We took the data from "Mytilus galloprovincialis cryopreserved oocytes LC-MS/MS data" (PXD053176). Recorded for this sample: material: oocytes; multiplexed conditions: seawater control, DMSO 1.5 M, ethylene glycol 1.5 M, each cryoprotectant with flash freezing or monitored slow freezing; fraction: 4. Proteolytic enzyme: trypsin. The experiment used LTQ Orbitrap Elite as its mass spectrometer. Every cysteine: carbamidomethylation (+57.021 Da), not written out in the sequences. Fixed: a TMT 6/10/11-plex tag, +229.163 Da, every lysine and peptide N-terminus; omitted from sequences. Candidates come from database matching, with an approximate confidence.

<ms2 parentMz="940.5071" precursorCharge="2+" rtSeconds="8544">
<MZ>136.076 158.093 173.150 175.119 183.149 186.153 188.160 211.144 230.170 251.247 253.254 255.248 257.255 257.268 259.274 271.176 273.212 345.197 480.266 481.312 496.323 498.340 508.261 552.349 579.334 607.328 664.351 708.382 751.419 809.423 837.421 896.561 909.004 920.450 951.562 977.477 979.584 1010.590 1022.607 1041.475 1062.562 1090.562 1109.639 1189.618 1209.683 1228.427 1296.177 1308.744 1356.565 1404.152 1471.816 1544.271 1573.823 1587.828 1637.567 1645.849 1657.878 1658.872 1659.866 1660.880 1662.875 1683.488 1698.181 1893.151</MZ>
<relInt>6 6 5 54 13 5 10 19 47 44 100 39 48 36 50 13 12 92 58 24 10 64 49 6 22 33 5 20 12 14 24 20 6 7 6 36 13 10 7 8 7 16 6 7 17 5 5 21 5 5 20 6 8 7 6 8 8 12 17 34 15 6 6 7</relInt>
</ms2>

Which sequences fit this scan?
DYVTEM[+15.9949]GIVEPLLR
How sure: confident

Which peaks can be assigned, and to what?
* 136.076 = Y immonium
* 158.093 = y1-NH3
* 175.119 = y1
* 230.170 = cleaved tag
* 271.176 = y2-NH3
* 345.197 = b1
* 480.266 = a2
* 481.312 = y4-NH3
* 498.340 = y4
* 508.261 = b2
* 579.334 = a3
* 607.328 = b3
* 708.382 = b4
* 809.423 = a5
* 837.421 = b5
* 896.561 = y8
* 977.477 = b7-CH4SO
* 1041.475 = b7
* 1090.562 = b8-CH4SO
* 1209.683 = y11-CH4SO
* 1308.744 = y12-CH4SO
* 1471.816 = y13-CH4SO

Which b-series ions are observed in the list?
b1, b2, b3, b4, b5 and b7.

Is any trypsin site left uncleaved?
Zero.

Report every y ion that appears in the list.
y1, y4 and y8.